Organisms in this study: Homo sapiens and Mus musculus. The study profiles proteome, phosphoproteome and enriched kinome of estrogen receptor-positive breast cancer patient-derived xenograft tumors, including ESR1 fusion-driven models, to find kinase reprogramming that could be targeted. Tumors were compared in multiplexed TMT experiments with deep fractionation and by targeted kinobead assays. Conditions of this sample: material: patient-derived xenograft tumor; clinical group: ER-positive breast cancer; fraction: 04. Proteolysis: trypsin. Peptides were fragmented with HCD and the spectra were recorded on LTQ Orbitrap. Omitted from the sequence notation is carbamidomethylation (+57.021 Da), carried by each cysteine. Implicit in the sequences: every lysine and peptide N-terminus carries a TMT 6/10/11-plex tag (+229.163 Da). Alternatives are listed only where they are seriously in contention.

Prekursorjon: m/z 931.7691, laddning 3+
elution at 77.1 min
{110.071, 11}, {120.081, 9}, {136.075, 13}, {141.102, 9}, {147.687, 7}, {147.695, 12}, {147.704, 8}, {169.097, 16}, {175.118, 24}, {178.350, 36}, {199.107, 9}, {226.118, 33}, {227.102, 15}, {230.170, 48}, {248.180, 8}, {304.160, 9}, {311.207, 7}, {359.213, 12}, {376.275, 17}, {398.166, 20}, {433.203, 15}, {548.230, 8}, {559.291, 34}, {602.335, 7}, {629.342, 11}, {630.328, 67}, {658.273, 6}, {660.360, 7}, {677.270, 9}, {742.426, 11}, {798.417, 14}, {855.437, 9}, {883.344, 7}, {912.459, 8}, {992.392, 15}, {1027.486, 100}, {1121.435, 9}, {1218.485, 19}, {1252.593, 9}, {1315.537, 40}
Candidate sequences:
1. EAEAPAGGDPAGLLPPEWEEDEER (0.99)
PTMs: only the fixed ones; Elemental formula: C118[13C]4H182N29[15N]O45; Theoretical neutral mass: 2792.2980 Da; Mass error: -4.5 ppm; Explained intensity: 78%; Bonds covered: 17 of 23; Species: Homo sapiens
Identified fragments:
y1 175.118
y2 304.160
y3 433.203
y4 548.230
y5 677.270
y7 992.392
y8 1121.435
y9 1218.485
y10 1315.537
y10++ 658.273
b1 359.213
b3 559.291
b4 630.328
b6 798.417
b7 855.437
b8 912.459
b9 1027.486
b12 1252.593
a4 602.335
AP-CO internal 141.102
AP internal 169.097
PE-CO internal 199.107
PAG internal 226.118
PE internal 227.102
PAGGD internal 398.166
cleaved tag 230.170